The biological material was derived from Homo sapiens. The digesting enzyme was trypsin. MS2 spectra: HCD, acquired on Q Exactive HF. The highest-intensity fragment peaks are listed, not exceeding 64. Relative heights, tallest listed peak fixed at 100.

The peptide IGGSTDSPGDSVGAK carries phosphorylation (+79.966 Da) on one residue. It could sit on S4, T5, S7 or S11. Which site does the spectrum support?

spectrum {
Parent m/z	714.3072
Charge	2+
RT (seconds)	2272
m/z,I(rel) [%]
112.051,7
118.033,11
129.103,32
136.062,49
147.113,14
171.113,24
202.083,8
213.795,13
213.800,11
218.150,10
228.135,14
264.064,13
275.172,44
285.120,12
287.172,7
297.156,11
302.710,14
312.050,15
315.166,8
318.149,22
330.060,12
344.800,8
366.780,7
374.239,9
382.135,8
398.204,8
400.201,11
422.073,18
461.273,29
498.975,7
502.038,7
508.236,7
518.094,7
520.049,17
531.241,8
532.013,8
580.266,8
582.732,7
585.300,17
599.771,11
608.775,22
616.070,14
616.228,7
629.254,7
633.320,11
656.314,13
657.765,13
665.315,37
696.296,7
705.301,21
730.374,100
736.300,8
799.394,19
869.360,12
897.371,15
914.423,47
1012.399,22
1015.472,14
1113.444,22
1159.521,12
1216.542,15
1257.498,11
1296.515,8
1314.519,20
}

The position is S7, as in IGGSTDS(+79.97)PGDSVGAK. S7 fits b6 at 531.241, y9 at 897.371 and y10 at 1012.399; the alternative, T5, fails to. When tested against y9 at 897.371, y10 at 1012.399 and y11 at 1113.444, the placement at S7 holds and the placement at S4 does not. Checked against y5 at 461.273, y7 at 633.320 and y8 at 730.374: S7 fits, no fit for S11.

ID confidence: 99%
Identified fragments: 147.113 = y1, 218.150 = y2, 275.172 = y3, 374.239 = y4, 461.273 = y5, 633.320 = y7, 730.374 = y8, 897.371 = y9, 1012.399 = y10, 1113.444 = y11, 1257.498 = y13, 629.254 = y13 2+, 1314.519 = y14, 657.765 = y14 2+, 171.113 = b2, 228.135 = b3, 315.166 = b4, 531.241 = b6, 129.103 = y1-H2O, 799.394 = y9-H3PO4, 400.201 = y9-H3PO4 2+, 914.423 = y10-H3PO4, 1015.472 = y11-H3PO4, 508.236 = y11-H3PO4 2+, 1159.521 = y13-H3PO4, 580.266 = y13-H3PO4 2+, 1216.542 = y14-H3PO4, 1296.515 = y14-H2O, 608.775 = y14-H3PO4 2+, 297.156 = b4-H2O, 398.204 = b5-H2O, 869.360 = b10-H3PO4, 287.172 = a4, 665.315 = p-H3PO4 2+, 705.301 = p-H2O 2+, 202.083 = int GGS